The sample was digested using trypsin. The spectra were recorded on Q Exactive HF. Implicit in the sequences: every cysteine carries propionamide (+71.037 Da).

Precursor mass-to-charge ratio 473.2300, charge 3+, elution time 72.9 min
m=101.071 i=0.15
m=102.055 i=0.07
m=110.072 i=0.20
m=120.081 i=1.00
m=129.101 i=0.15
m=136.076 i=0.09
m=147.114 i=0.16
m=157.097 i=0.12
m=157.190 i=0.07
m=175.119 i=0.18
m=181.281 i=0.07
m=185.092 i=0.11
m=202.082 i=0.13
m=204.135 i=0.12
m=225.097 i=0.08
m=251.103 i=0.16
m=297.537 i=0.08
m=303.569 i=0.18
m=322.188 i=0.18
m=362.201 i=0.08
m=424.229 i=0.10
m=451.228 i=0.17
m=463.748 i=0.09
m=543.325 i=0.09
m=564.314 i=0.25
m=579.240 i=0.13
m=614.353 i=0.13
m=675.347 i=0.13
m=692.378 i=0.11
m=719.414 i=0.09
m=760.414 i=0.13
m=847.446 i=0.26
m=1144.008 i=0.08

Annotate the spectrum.
175.119 (y1); 322.188 (y2); 451.228 (y3); 564.314 (y4); 692.378 (y5); 202.082 (b2); 579.240 (b5); 675.347 (y5-17); 101.071 (immonium Q); 102.055 (immonium E); 120.081 (immonium F); 136.076 (immonium Y)

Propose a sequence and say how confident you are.
SNYDVFQLEFR
Confidence: firm, 99%